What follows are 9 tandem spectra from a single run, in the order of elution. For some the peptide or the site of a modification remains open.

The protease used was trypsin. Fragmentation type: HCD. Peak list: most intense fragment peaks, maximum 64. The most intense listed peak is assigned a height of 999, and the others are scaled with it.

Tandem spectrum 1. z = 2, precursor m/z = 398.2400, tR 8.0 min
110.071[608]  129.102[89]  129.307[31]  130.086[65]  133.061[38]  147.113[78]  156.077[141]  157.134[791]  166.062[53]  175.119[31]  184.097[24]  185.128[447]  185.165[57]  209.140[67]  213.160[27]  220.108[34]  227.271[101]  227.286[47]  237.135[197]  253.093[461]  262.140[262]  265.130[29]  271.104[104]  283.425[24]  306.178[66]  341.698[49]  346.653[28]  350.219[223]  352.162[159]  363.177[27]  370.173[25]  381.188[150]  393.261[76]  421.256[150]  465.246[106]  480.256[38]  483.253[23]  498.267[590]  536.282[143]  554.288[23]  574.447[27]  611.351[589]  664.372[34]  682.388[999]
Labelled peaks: Imm-H (110.071), y1-H2O (129.102), y1-NH3 (130.086), y1 (147.113), a2 (157.134), b2 (185.128), int IV-CO (185.165), int VH-CO (209.140), int IV (213.160), int VH (237.135), int HD (253.093), y2 (262.140), y5++ (306.178), y6++ (341.698), int IVH (350.219), int VHD (352.162), y3-H2O (381.188), int AIVH (421.256), int IVHD (465.246), y4-H2O (480.256), y4 (498.267), y5 (611.351), y6-H2O (664.372), y6 (682.388)
Candidate: IAIVHDK, 80%

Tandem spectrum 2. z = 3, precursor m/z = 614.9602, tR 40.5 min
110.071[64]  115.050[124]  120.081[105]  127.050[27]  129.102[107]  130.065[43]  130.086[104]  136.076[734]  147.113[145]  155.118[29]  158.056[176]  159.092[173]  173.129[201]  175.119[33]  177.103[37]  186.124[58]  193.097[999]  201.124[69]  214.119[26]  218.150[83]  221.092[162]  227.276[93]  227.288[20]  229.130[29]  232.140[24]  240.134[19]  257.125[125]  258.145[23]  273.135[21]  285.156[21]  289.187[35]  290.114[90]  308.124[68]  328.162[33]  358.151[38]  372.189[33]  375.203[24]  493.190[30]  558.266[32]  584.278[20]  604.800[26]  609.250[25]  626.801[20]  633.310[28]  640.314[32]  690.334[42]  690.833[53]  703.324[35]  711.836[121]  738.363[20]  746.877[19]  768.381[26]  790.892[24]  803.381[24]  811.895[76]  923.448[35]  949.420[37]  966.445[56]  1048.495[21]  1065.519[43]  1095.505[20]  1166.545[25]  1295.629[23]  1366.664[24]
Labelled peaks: none made
Candidate: no confident match

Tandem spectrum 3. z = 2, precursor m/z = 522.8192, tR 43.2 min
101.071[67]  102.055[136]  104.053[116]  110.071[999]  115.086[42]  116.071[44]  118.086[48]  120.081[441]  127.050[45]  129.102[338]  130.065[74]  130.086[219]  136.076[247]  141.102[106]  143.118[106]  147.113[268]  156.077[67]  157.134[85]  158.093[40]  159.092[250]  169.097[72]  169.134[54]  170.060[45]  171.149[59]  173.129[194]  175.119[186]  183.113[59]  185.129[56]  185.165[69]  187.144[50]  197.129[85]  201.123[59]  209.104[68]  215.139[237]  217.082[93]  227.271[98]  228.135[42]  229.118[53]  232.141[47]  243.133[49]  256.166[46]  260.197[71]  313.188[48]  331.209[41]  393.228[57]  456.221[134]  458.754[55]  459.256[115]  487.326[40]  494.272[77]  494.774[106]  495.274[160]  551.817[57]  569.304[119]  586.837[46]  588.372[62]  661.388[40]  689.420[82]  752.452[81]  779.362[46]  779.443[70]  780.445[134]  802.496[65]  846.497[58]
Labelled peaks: a1 (102.055), y1-H2O (129.102), y1-NH3 (130.086), y1 (147.113), a2 (215.139), b2 (243.133), y2 (260.197), y4 (487.326), y5 (588.372), y6 (689.420)
Candidate: ELLTTLNLK, 95%
Modifications: none
Chemical formula: C47H85N11O15
Calculated monoisotopic mass: 1043.6227 Da
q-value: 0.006

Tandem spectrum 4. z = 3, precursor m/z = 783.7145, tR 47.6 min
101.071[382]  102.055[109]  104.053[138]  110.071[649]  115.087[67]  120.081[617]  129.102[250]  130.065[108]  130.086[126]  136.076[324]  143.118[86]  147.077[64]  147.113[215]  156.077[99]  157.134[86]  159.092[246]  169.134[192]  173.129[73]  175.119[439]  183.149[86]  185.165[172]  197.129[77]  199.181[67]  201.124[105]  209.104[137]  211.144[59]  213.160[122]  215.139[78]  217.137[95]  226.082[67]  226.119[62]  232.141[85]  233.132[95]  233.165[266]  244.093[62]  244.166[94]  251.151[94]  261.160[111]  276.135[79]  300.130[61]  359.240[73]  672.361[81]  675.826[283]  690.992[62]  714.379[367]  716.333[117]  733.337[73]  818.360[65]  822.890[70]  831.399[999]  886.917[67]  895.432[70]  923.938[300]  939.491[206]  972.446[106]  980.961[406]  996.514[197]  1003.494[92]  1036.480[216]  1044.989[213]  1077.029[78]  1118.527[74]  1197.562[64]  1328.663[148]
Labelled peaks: none made
Candidate: no peptide assigned

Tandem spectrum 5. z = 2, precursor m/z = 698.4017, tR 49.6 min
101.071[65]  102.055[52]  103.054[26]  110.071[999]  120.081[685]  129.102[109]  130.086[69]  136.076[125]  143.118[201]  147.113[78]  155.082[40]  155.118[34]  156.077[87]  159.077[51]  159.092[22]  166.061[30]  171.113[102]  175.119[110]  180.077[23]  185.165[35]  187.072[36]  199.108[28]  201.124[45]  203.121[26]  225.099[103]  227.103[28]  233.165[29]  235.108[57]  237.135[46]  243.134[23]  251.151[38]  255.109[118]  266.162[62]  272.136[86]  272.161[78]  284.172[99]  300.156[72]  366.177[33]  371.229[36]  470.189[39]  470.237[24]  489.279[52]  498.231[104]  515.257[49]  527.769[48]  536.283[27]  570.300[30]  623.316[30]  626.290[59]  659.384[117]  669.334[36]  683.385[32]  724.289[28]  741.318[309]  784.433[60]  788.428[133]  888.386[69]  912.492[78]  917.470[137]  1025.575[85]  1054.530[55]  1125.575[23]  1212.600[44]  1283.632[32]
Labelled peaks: none made
Candidate: unassigned

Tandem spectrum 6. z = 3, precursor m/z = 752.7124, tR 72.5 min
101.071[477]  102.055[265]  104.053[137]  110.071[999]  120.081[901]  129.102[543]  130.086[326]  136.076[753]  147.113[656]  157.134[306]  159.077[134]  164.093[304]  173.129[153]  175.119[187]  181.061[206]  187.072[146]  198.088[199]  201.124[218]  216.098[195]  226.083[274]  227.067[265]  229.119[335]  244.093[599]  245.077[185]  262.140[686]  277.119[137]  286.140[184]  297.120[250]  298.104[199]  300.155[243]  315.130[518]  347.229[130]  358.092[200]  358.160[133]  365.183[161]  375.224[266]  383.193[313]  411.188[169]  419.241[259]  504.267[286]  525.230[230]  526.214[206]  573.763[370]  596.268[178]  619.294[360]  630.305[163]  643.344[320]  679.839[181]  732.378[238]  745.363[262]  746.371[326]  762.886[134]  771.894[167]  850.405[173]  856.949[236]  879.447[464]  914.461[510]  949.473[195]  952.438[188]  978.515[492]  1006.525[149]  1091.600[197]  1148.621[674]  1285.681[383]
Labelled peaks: none made
Candidate: no confident match
A peptide near this m/z would explain some peaks: QDAIDAVEQHGIVFIDEIDK, charge 3, m/z 752.38; its peaks: y1 (147.113), b2 (244.093), y2 (262.140), b3 (315.130), y3 (375.224), y4 (504.267), y5 (619.294), y6 (732.378), y7 (879.447), y8 (978.515), y9 (1091.600), y10 (1148.621), y11 (1285.681)

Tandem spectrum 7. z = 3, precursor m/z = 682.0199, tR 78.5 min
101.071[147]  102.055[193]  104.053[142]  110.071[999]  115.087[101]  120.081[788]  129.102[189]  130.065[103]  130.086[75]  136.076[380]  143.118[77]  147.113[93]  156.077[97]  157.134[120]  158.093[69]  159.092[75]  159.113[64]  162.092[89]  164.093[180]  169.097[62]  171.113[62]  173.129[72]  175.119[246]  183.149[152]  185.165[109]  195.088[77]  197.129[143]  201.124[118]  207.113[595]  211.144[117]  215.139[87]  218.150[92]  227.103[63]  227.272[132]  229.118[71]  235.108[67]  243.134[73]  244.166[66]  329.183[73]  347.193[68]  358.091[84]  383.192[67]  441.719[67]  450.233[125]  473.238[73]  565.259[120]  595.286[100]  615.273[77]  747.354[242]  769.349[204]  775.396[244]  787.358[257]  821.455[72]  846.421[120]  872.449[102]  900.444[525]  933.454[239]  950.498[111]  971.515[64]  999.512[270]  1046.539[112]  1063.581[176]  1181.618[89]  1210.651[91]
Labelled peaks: none made
Candidate: unassigned
A peptide near this m/z would explain some peaks: DRVEDATLVLSVGDEVEAK, charge 3, m/z 682.35; its peaks: y1 (147.113), y2 (218.150), y3 (347.193), b5 (615.273), y7 (747.354), b7 (787.358), y8 (846.421), b8 (900.444), y9 (933.454), b9 (999.512), y10 (1046.539)

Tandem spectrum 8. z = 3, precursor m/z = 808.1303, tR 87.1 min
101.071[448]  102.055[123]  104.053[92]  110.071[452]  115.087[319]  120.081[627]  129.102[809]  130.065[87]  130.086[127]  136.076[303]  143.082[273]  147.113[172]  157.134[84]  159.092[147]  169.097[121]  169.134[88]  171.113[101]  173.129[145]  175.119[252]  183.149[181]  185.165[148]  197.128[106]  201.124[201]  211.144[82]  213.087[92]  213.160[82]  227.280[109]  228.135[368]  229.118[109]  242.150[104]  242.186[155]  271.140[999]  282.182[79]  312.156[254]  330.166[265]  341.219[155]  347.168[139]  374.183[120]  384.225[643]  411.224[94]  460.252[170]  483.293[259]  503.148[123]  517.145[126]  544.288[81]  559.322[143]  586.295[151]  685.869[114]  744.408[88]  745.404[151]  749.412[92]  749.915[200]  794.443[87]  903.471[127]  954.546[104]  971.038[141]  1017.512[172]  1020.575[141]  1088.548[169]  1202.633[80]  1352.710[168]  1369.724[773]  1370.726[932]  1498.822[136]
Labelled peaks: none made
Candidate: unidentified

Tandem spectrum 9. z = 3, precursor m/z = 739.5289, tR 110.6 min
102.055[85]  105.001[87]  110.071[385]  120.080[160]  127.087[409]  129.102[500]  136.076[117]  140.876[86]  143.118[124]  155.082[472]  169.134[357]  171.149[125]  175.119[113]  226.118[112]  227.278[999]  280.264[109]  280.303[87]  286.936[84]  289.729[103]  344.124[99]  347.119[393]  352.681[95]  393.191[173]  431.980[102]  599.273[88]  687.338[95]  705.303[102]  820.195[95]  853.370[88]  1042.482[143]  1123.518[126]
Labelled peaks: none made
Candidate: unknown